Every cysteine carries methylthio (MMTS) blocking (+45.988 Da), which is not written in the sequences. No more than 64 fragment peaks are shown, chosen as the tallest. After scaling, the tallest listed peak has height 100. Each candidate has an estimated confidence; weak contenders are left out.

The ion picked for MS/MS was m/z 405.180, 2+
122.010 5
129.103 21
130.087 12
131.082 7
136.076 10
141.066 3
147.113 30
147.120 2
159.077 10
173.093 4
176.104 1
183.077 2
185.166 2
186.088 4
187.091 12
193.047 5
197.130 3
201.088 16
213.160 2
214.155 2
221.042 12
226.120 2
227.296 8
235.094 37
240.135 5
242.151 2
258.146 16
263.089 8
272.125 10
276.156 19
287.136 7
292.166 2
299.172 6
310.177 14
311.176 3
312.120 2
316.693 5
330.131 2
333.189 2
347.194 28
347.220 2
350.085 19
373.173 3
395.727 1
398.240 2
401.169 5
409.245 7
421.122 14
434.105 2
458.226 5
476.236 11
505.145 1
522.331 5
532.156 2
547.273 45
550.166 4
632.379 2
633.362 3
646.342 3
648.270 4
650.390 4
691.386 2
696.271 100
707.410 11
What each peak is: y(1) +K = 147.11, y(2) +E = 276.16, y(3) +A = 347.19, y(4) +E = 476.24, y(5) +A = 547.27, y(6) +C = 696.27, b(2) +IC = 263.09, y(1)-18 = 129.10, y(1)-17 = 130.09, y(2)-18 = 258.15, y(4)-18 = 458.23, a(2) = 235.09, internal-AE-28 = 173.09, internal-AE-18 = 183.08, internal-CA-28 = 193.05, internal-AE = 201.09, internal-CA = 221.04, internal-AEA = 272.13, internal-EAE-18 = 312.12, internal-EAE = 330.13, internal-CAE = 350.09, internal-AEAE = 401.17, internal-CAEA = 421.12
Top hit: ICAEAEK
Conf.: near certain
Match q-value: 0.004; Stretches of unproven order: none

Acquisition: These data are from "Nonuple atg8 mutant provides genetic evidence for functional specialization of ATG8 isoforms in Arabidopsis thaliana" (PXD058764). Source species: Arabidopsis thaliana. Experimental condition: strain: Col-0; material: seedlings, 7-day-old; extract: streptavidin pull-down of biotinylated proteins, on-bead trypsin digest. Proteolytic enzyme: trypsin. The instrument was Orbitrap Exploris 480, and the fragmentation method was HCD.